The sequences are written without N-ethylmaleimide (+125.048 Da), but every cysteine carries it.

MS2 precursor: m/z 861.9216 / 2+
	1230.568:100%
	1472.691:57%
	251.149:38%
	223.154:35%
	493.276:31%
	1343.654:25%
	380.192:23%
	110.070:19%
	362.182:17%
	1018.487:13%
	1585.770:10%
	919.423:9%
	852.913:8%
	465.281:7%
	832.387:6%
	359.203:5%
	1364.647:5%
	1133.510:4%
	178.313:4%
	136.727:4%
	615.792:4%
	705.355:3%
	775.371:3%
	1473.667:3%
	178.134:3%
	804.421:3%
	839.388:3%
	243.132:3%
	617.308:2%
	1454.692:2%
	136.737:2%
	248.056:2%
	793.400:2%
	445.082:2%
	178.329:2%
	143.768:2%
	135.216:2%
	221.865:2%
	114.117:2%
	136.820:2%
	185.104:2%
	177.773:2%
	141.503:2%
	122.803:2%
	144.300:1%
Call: HIELPDVSGGSSGQPSR
Reliability: 99%
Modifications: none
Molecular formula: C71H115N23O27
Precursor mass error: -2.7 ppm
Explained intensity: 91%
Measured neutral mass: 1721.829 Da
Order not shown by the fragments: G10-Q14, P15-R17
Fragment assignments: [(110.070, "imm. H"), (223.154, "a2"), (243.132, "internal-IE"), (251.149, "b2"), (359.203, "y3"), (362.182, "b3-H2O"), (380.192, "b3"), (465.281, "a4"), (493.276, "b4"), (615.792, "y13^2"), (705.355, "b6"), (775.371, "y8"), (793.400, "y16^2"), (804.421, "b7"), (832.387, "y9"), (852.913, "prec-H2O^2"), (919.423, "y10"), (1018.487, "y11"), (1133.510, "y12"), (1230.568, "y13"), (1343.654, "y14"), (1364.647, "b14"), (1454.692, "y15-H2O"), (1472.691, "y15"), (1585.770, "y16")]

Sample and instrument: The study's record names Yarrowia lipolytica and Rhodotorula toruloides. Recorded for this sample: strain: IFO0880; material: cells; method: label-free data-dependent acquisition, Orbitrap Fusion Lumos. The peptides result from digestion with trypsin. Fragment ions were generated by HCD.